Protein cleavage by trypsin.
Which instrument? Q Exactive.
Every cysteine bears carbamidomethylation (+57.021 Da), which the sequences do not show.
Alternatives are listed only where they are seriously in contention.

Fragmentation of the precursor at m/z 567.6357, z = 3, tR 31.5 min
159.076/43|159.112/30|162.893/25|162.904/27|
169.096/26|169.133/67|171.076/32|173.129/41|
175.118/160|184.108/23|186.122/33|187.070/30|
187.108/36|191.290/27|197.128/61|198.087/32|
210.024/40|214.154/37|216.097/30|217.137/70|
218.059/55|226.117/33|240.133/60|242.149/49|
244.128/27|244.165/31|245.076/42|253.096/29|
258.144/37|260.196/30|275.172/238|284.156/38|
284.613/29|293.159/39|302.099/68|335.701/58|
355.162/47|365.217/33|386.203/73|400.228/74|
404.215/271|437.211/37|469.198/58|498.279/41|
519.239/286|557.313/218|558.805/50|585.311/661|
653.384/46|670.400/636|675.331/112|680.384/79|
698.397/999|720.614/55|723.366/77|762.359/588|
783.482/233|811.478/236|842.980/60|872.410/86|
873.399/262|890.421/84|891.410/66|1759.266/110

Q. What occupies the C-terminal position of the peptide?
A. Lysine, written K.

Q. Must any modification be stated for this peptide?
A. No, nothing to report.

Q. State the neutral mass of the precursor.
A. The value is 1699.885 Da, the product of (m/z − 1.00728) and 3.

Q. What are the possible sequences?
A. QRVNSLIQSGVDEGAK (very high)

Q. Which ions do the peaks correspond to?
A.
b6+: 698.397
b5+: 585.311
a6+: 670.400
y8+: 762.359
y5+: 519.239
y4+: 404.215
y9-NH3+: 873.399
y3+: 275.172
b7+: 811.478
a7+: 783.482
a5+: 557.313
y7+: 675.331
y9-H2O+: 872.410
y9+: 890.421
b6-H2O+: 680.384
y4-H2O+: 386.203
int(DEG): 302.099
int(IQ): 242.149
int(EG-CO): 159.076
int(DE): 245.076
b4+: 498.279
b5++: 293.159
b5-H2O++: 284.156
int(IQ-CO): 214.154
y3-NH3+: 258.144
int(SGV-H2O): 226.117
int(QS-H2O): 198.087
int(QS): 216.097
int(EG): 187.070
int(SGV): 244.128
b3-NH3++: 184.108

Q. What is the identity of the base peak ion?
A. m/z 698.397 is b6+: the first 6 residues (QRVNSL), charge 1+.

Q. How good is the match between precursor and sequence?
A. m/z (calc) = 567.6357; error = 0.0 ppm.